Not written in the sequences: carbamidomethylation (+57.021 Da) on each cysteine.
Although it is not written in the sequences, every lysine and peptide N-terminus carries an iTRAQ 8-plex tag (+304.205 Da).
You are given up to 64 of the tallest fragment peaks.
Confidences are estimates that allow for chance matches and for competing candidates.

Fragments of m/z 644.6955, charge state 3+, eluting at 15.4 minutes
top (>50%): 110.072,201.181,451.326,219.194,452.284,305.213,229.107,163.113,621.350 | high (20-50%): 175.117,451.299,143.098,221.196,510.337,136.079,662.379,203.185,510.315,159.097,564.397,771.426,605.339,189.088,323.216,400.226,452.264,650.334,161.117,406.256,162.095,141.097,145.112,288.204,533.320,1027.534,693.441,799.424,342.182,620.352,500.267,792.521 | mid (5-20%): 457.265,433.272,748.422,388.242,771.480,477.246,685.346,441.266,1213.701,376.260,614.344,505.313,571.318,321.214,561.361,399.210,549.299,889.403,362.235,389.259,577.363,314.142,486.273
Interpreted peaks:
mz,ion
451.326,y1 +K
564.397,y2 +L
693.441,y3 +E
792.521,y4 +V
406.256,b1 +T
662.379,b4 +AQG
799.424,b5 +H
400.226,b5^2
1027.534,b7 +PM
620.352,b9^2 +LV
388.242,y4-17^2
510.315,y6-17^2
577.363,a3
110.072,immonium H
305.213,cleaved tag
ID: TAQGHPMLVELK (99%)
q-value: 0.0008
From protein: U6 snRNA-associated Sm-like protein LSm4 (LSM4, A0A445E8Q6)
Taxon: Arachis hypogaea

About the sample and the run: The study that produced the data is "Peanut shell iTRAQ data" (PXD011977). Source species: Arachis hypogaea. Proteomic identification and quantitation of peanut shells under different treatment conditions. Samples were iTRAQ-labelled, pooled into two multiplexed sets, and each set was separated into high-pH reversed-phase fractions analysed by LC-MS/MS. Sample conditions: run type: fraction series; material: shell; extract: high-pH reversed-phase peptide fraction; itraq channels: mixed treatment conditions. The enzyme used for digestion was trypsin. Run on TripleTOF 5600.